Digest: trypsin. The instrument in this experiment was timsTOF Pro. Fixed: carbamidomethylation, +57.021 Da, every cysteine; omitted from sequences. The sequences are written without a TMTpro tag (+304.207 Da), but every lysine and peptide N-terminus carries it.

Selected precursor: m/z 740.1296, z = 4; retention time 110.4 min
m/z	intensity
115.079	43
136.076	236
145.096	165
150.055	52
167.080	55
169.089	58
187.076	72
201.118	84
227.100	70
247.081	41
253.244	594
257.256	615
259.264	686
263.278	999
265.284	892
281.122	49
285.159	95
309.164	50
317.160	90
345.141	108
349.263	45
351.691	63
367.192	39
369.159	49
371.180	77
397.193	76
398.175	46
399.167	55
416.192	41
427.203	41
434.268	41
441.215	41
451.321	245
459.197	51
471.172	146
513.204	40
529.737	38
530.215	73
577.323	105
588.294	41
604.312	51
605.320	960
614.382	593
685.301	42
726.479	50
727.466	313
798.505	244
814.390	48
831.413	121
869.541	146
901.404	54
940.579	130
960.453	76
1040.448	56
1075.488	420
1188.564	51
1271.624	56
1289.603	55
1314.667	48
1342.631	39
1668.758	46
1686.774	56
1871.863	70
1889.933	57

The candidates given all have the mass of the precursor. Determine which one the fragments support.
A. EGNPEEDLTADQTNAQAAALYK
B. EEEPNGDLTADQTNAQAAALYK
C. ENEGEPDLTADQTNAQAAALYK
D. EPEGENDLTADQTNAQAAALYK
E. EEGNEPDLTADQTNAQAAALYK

It is A, EGNPEEDLTADQTNAQAAALYK.

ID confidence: very high, 99%
Fragment annotation:
136.076 imm Y
345.141 internal DQT
451.321 y1
471.172 internal PEED
577.323 a3
588.294 b3-NH3
605.320 b3
614.382 y2
685.301 internal PEEDLT
727.466 y3
798.505 y4
814.390 b5-NH3
831.413 b5
869.541 y5
940.579 y6
960.453 b6
1075.488 b7
1188.564 b8
1271.624 b9-H2O
1289.603 b9
1342.631 b10-H2O
1686.774 b13-H2O
1871.863 b15-H2O